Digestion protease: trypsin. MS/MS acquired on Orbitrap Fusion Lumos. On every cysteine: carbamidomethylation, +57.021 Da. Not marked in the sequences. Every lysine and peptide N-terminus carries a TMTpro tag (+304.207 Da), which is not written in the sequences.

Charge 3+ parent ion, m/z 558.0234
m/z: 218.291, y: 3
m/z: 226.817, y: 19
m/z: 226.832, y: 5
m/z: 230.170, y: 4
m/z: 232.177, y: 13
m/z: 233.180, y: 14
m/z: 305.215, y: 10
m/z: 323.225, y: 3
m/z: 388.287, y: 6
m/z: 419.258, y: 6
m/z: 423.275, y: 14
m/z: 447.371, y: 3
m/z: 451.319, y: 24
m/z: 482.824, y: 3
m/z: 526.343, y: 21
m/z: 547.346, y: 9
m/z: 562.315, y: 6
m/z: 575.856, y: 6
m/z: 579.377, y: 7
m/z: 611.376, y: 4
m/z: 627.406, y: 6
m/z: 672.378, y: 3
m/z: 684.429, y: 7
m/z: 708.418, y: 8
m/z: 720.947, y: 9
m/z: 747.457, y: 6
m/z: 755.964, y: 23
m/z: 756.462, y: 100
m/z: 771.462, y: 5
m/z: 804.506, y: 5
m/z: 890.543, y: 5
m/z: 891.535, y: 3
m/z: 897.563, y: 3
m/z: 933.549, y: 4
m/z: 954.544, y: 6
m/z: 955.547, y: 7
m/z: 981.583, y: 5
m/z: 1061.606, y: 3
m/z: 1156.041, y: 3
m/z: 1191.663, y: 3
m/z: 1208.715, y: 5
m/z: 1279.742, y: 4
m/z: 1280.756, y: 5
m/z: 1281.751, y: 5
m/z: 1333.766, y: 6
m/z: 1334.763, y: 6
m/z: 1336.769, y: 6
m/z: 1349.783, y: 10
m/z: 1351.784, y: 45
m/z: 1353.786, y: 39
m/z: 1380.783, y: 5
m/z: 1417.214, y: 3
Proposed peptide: NLKEGAK
Probability: 90%
Elemental formula: C56[13C]21H133N13[15N]6O20 | Precursor mass error: -1.0 ppm | Bonds covered: 5 of 6
Assignments:
305.215  cleaved tag
419.258  b1
451.319  y1
482.824  b3++
547.346  b4++
575.856  b5++
579.377  y3
611.376  b6++
627.406  y6++
708.418  y4